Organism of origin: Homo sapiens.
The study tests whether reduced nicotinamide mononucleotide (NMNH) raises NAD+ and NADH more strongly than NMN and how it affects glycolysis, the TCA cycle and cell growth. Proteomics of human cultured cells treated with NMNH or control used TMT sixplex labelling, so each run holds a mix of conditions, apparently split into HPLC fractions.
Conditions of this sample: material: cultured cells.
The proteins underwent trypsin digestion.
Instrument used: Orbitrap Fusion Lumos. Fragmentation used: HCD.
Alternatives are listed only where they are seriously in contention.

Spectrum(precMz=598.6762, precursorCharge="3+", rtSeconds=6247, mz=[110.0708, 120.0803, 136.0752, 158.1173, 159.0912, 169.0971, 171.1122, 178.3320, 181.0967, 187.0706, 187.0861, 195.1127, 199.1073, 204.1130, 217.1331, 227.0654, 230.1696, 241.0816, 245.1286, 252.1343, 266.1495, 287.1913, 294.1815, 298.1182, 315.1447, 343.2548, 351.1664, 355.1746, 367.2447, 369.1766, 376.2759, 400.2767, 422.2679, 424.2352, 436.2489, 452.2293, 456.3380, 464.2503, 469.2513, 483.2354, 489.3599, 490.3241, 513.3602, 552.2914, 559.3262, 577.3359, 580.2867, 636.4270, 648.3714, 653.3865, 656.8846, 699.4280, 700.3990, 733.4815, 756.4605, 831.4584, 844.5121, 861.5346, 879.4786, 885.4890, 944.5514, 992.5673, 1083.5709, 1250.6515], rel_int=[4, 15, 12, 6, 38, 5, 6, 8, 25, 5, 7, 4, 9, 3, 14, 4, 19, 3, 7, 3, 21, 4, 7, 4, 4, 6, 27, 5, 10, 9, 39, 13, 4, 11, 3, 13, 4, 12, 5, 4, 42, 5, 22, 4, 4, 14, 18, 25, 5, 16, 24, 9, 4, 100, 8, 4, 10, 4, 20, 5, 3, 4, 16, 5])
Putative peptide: [Acetyl]-GAPTLPPAWQPFLK[TMT6plex], secure
Theoretical neutral mass: 1793.0079 Da; Error: -0.6 ppm; Share of listed intensity explained: 68%; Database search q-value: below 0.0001; Source protein: Baculoviral IAP repeat-containing protein 5 (BIRC5, O15392); Protein's organism: Homo sapiens; Measured neutral mass: 1793.007 Da
Fragment ions:
376.2759  y1
489.3599  y2
636.4270  y3
733.4815  y4
367.2447  y4^2
861.5346  y5
656.8846  y9^2
369.1766  b4
844.5121  y5-NH3
648.3714  y9-NH3^2
351.1664  b4-H2O
464.2503  b5-H2O
169.0971  int(AP)
171.1122  int(PT-CO)
181.0967  int(PT-H2O)
195.1127  int(PP)
199.1073  int(PT)
217.1331  int(PF-CO)
245.1286  int(PF)
266.1495  int(PPA)
315.1447  int(WQ)
355.1746  int(PAW)
452.2293  int(PPAW)
483.2354  int(PAWQ)
577.3359  int(PTLPPA)
580.2867  int(PPAWQ)
120.0803  imm(F)
159.0912  imm(W)
230.1696  tag ion